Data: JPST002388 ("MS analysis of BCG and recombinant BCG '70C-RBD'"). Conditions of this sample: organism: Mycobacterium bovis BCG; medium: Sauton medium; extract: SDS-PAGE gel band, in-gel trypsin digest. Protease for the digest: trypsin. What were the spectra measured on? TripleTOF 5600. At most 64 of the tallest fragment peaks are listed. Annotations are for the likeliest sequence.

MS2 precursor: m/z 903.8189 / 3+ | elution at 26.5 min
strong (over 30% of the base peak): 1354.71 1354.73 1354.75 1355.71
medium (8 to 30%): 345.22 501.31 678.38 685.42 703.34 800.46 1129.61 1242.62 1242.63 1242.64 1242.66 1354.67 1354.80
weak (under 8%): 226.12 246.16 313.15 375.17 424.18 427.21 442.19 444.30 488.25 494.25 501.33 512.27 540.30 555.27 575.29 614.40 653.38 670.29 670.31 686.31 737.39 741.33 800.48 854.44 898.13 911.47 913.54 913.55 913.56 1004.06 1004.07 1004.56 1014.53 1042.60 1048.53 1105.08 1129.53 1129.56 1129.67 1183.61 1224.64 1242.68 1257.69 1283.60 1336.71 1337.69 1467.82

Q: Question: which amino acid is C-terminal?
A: Arginine, i.e. R.

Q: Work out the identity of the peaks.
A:
ion	m/z
QP internal	226.12
y2	246.16
SQP internal	313.15
y3	345.22
b4	375.17
PTLD internal	427.21
PQSE internal	442.19
y4	444.30
b5	488.25
y5	501.31
PTLDL internal	540.30
PQSEL internal	555.27
b6	575.29
y6	614.40
PTLDLI internal	653.38
PQSELD internal	670.31
y7	685.42
b7-NH3	686.31
b7	703.34
y8	800.46
precursor-NH3+++	898.13
y9	913.55
y19++	1004.06
y19++ isotope	1004.56
b10	1014.53
y10	1042.60
b11	1129.56
y11	1129.61
b12-H2O	1224.64
b12	1242.64
y12	1257.69
y13-H2O	1336.71
b13-H2O	1337.69
y13	1354.73
b13	1355.71
y14	1467.82

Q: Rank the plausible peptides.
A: GGIM[Oxidation]ISQPTLDLIPQSELDALGVVAR
Certainty: 99%
Also possible: nothing close

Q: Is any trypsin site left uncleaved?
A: Zero missed sites.

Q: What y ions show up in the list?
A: y2, y3, y4, y5, y6, y7, y8, y9, y10, y11, y12, y13, y14 and y19.

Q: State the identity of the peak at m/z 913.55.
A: The ion observed at m/z 913.55 is y9. It represents the last 9 residues (LDALGVVAR), charge 1+.

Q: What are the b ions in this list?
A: b4, b5, b6, b7, b10, b11, b12 and b13.